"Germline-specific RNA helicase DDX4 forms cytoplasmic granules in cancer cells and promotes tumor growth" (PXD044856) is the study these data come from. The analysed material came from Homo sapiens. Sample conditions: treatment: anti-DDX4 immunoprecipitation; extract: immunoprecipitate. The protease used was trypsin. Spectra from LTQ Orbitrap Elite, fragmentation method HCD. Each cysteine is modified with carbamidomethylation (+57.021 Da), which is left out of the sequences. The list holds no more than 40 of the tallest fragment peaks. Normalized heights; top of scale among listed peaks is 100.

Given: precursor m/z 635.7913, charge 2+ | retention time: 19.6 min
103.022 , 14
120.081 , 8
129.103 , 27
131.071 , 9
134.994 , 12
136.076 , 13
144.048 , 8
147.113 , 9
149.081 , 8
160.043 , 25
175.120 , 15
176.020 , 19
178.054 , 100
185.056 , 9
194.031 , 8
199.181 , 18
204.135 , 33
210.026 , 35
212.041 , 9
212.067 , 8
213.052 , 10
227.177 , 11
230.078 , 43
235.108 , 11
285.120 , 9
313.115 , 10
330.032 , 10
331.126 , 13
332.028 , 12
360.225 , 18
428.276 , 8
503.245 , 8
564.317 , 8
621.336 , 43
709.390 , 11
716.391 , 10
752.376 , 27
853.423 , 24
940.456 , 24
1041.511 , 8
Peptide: DNTSTMGGFGVGK
Estimated confidence: 0.99
Precursor error: +1.6 ppm
Backbone bonds with an ion: 9 of 12
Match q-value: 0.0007
Protein match: Probable ATP-dependent RNA helicase DDX4 (DDX4, Q9NQI0)
Location: 77-89
Order not fixed by the main ion series: D1-N2, G8-F9, G10-V11
Peaks accounted for: imm(F) = 120.08 | y1-H2O = 129.10 | y1 = 147.11 | y2 = 204.14 | b2-H2O = 212.07 | b2-NH3 = 213.05 | b2 = 230.08 | b3-H2O = 313.12 | b3 = 331.13 | y4 = 360.23 | y6 = 564.32 | y7 = 621.34 | y8 = 752.38 | y9 = 853.42 | y10 = 940.46 | y11 = 1041.51